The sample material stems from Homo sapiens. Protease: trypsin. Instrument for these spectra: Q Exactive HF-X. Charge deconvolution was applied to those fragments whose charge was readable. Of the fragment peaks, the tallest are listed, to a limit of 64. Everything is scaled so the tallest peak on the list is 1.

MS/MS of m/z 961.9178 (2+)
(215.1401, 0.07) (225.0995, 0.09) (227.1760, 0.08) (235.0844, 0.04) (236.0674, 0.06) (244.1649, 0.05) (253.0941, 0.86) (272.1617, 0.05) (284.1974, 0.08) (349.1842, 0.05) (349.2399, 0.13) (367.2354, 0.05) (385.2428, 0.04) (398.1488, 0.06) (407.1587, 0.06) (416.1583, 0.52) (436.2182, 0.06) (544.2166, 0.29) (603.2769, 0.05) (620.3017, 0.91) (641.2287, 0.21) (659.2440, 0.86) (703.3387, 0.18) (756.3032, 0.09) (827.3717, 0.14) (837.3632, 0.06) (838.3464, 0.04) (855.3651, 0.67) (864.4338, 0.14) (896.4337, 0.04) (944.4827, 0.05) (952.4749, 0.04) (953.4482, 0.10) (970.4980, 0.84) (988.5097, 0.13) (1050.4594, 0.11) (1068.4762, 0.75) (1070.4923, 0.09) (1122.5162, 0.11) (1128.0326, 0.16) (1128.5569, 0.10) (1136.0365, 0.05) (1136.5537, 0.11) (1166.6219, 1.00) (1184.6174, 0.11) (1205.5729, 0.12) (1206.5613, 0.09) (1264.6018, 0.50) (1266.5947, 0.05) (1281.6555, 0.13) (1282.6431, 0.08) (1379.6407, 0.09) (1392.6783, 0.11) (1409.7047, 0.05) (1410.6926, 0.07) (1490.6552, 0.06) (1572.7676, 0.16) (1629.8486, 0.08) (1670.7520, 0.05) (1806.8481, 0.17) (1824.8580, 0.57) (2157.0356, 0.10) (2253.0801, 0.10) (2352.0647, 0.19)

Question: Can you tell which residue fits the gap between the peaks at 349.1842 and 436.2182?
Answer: The spacing comes out at 87.0340. That corresponds to serine (S), residue mass 87.0320.

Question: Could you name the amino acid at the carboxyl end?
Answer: Arginine, written R.

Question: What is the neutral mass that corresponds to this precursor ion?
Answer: 1921.821 Da, found by subtracting 1.00728 from the m/z and multiplying the difference by 2.

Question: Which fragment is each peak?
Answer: y12-H3PO4 = 1166.62 | y6 = 620.30 | b2 = 253.09 | b5 = 659.24 | y10-H3PO4 = 970.50 | y10 = 1068.48 | b7 = 855.37 | b3 = 416.16 | y12 = 1264.60 | b4 = 544.22 | b5-H2O = 641.23 | y7-H3PO4 = 703.34 | y15-H3PO4 = 1572.77 | y15-NH3++ = 827.37 | y13-H3PO4 = 1281.66 | b11-H3PO4 = 1205.57 | y10-H2O = 1050.46 | b10 = 1122.52 | b11-H3PO4 isotope = 1206.56 | b6 = 756.30 | a2 = 225.10 | y13-H3PO4 isotope = 1282.64 | y14-H3PO4 isotope = 1410.69 | b3-H2O = 398.15 | y4 = 436.22 | b7-H2O = 837.36 | internal-YQD = 407.16 | y14-NH3 = 1490.66 | internal-VPGI = 367.24 | y6-NH3 = 603.28 | y3 = 349.18 | y14-H3PO4 = 1409.70 | y15 = 1670.75 | b2-H2O = 235.08 | b7-NH3 = 838.35

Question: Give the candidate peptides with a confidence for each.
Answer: DHYQDPVPGIT(+79.97)PSSSSR
Match probability: 99%

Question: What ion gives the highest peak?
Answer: m/z 1166.6219 is labelled y12-H3PO4, which refers to the last 12 residues (PVPGITPSSSSR), charge 1+ after loss of phosphoric acid.

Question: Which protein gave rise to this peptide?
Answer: Transcription elongation factor SPT6 (SUPT6H, Q7KZ85), residues 1513 to 1529.

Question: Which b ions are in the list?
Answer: b2, b3, b4, b5, b6, b7 and b10.